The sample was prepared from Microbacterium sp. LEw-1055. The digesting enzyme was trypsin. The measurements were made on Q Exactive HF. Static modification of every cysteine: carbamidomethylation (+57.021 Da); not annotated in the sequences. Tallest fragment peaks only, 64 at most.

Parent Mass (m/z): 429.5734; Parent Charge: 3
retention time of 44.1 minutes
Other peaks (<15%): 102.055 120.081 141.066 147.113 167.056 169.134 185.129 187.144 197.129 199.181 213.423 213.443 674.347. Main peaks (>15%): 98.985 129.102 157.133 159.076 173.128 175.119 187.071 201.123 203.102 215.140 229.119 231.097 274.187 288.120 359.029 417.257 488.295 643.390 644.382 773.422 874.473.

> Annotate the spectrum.
immonium E 102.055
a_2 159.076
y_1 175.119
b_2 187.071
TEG internal 288.120
y_4 417.257
y_5 488.295
y_7 644.382
y_8 773.422
y_9 874.473

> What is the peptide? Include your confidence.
{"DALLTEGVAGGKR": "very high, 99%"}

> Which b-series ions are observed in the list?
b2.

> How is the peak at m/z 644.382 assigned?
At m/z 644.382: y_7, corresponding to the last 7 residues (GVAGGKR), charge 1+.